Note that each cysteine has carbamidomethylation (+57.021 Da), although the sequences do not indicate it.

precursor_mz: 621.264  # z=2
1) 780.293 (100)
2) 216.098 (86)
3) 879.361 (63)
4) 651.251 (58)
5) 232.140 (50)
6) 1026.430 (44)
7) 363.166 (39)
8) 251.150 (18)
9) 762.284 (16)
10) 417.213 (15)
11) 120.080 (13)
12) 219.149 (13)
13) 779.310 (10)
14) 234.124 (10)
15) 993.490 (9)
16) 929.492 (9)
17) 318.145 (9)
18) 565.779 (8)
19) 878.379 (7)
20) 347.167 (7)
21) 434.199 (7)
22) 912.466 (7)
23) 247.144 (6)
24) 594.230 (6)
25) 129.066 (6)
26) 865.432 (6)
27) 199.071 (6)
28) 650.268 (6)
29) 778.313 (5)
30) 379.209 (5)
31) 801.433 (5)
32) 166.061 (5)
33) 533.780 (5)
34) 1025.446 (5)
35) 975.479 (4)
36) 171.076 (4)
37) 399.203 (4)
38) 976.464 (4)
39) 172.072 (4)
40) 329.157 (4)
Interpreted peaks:
mz,ion
120.080,Imm-F
199.071,b2-NH3
216.098,b2
219.149,internal FV-CO
232.140,y2
247.144,internal FV
329.157,y3-H2O
347.167,y3
363.166,b3
434.199,y4
594.230,y5
651.251,y6
762.284,y7-H2O
780.293,y7
879.361,y8
1026.430,y9
Peptide call: TNFVEGCSN(deam)GR
Chance of being right: 99%
Not ruled out: none
Modifications: deamidation on N9
Molecular formula: C49H76N16O20S
Calculated monoisotopic mass: 1240.5143 Da
Intensity explained: 75%
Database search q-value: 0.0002
Source protein: cellulase (Fjoh_1022, A5FL64)
Position in protein: 52-62
Residues the ladder does not order: T1-N2, G10-R11

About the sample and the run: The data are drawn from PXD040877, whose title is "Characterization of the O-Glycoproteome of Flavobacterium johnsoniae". This one is from Flavobacterium johnsoniae UW101. Conditions of this sample: strain: UW101; extract: SDS-PAGE gel bands, trypsin digest. Digest: trypsin. Measurements were performed with Orbitrap Fusion Lumos as the instrument.